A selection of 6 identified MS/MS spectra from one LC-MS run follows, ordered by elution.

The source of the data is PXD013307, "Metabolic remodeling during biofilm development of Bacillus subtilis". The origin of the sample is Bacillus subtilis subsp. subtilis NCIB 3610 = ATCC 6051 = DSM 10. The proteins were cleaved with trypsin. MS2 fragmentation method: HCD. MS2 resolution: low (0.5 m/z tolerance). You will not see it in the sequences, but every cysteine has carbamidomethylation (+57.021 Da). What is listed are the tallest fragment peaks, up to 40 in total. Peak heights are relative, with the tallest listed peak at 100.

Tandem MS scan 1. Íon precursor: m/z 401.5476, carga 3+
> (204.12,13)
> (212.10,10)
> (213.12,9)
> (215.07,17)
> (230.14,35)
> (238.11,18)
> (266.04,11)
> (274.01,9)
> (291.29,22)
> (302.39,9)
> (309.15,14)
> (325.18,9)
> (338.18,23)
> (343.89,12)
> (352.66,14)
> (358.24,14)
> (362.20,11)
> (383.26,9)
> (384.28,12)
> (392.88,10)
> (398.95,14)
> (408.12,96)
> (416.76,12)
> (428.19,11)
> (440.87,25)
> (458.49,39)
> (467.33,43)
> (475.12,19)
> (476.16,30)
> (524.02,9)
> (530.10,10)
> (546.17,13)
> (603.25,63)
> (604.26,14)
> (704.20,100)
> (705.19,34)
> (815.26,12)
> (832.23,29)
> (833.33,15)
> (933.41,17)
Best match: GVITQTGAHYR (prob. 99%)
Modifications: none; Elemental formula: C52H83N17O16; Protein match: tRNA uridine 5-carboxymethylaminomethyl modification enzyme MnmG (mnmG, P25812)
What each peak is:
- y2, 338.18
- y3, 475.12
- y3 2+, 238.11
- y4, 546.17
- y5, 603.25
- y5 2+, 302.39
- y6, 704.20
- y6 2+, 352.66
- y7, 832.23
- y7 2+, 416.76
- y8, 933.41
- y8 2+, 467.33
- y9 2+, 524.02
- y7-NH3, 815.26
- y5 isotope, 604.26
- y6 isotope, 705.19
- y7 isotope, 833.33

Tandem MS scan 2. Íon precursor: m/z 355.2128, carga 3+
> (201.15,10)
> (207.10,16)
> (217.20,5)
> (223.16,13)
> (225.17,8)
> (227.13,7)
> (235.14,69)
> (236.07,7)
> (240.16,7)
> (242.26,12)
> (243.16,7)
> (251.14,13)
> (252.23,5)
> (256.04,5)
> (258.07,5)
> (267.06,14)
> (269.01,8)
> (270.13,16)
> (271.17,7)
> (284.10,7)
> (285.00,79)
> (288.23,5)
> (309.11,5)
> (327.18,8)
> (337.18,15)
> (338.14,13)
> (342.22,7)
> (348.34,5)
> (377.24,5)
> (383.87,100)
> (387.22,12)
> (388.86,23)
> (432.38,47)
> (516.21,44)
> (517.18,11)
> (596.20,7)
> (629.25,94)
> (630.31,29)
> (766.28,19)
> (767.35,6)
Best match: SIPHLEVIR (prob. 99%)
Modifications: none; Elemental formula: C48H82N14O13
What each peak is:
- y2, 288.23
- y3, 387.22
- y4, 516.21
- y5, 629.25
- y6, 766.28
- y6 2+, 383.87
- y7 2+, 432.38
- b2, 201.15
- b7 2+, 388.86
- a3 or y2-H2O, 270.13
- y4 isotope, 517.18
- y5 isotope, 630.31
- y6 isotope, 767.35

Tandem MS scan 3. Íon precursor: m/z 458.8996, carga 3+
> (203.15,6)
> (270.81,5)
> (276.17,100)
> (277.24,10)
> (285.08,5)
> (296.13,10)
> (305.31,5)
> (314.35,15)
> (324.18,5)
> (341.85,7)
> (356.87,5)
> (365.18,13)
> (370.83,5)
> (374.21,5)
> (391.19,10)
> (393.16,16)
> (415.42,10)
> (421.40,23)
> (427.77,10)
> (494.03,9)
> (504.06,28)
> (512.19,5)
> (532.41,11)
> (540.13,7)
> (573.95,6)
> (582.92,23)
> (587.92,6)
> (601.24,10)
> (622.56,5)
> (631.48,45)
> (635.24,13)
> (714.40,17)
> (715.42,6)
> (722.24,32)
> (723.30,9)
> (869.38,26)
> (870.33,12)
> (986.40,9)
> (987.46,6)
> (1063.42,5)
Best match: IPTGHFSMLDTR (prob. 99%)
Modifications: none; Elemental formula: C60H95N17O18S; Protein match: Uncharacterized aromatic compound monooxygenase YhjG (yhjG, O07561)
What each peak is:
- y2, 276.17
- y3, 391.19
- y5, 635.24
- y6, 722.24
- y7, 869.38
- y9, 1063.42
- y9 2+, 532.41
- y10 2+, 582.92
- y11 2+, 631.48
- y11 3+, 421.40
- b7 2+, 370.83
- b11 2+, 601.24
- y3-NH3, 374.21
- y10-H2O 2+, 573.95
- y4 or y8 2+, 504.06
- y6 isotope, 723.30
- y7 isotope, 870.33

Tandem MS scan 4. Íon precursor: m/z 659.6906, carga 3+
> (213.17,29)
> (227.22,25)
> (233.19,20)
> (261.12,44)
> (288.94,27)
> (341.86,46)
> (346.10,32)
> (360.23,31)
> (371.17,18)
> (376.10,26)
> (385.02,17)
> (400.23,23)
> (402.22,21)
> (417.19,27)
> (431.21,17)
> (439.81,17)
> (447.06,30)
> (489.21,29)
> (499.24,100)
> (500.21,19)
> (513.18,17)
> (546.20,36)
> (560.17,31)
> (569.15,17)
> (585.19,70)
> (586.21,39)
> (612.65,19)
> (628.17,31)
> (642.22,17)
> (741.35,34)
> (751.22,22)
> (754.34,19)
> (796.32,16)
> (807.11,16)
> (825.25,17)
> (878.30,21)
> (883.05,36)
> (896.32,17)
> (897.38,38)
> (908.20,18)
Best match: LVEANLIHFVASDAHNVK (prob. 90%)
Modifications: none; Elemental formula: C89H141N25O26
What each peak is:
- y3, 360.23
- y15 3+, 546.20
- y16 2+, 883.05
- b2, 213.17
- b10 2+, 569.15
- b14 2+, 741.35

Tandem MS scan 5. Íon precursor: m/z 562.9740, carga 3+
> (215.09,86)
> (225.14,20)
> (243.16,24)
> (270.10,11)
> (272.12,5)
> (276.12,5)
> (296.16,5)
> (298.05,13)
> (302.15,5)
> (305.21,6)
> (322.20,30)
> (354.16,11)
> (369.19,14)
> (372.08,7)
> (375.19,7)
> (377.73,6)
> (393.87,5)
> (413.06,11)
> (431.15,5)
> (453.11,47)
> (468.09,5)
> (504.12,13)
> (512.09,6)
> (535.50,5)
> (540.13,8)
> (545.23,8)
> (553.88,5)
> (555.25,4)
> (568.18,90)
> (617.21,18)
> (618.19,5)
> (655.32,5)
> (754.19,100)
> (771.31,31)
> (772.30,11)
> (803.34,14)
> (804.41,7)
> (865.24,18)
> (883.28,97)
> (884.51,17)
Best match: IRLGDTDLWIEVEK (prob. 99%)
Modifications: none; Elemental formula: C76H123N19O24; Protein match: Urease subunit alpha (ureC, P77837)
What each peak is:
- y2, 276.12
- y3, 375.19
- y4, 504.12
- y5, 617.21
- y6, 803.34
- b2, 270.10
- b5, 555.25
- b7, 771.31
- y5 isotope, 618.19
- b7 isotope, 772.30
- y6 isotope, 804.41

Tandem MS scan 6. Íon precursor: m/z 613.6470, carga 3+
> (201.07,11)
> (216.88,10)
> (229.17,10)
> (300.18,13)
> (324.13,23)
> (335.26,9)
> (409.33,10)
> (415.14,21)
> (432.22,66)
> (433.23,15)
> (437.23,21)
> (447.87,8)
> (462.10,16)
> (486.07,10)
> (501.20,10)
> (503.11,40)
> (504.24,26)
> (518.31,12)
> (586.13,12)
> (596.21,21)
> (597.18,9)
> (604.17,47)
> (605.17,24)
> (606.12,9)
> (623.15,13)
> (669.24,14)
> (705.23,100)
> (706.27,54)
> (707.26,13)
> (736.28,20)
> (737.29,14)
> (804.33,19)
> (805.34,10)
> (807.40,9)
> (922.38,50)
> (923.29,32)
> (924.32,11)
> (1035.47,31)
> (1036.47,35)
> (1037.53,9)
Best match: GEHLWIADLVTTAPCR (prob. 99%)
Modifications: only the fixed ones; Elemental formula: C81H127N23O24S; Protein match: Uncharacterized N-acetyltransferase YhdJ (yhdJ, O07579)
What each peak is:
- y3, 432.22
- y4, 503.11
- y5, 604.17
- y6, 705.23
- y7, 804.33
- b3, 324.13
- b4, 437.23
- b5, 623.15
- b6, 736.28
- b7, 807.40
- b8, 922.38
- b8 2+, 462.10
- b9, 1035.47
- b9 2+, 518.31
- b12 2+, 669.24
- y3-NH3, 415.14
- y5-H2O, 586.13
- y3 isotope, 433.23
- y6 isotope, 706.27
- y7 isotope, 805.34
- b8 isotope, 923.29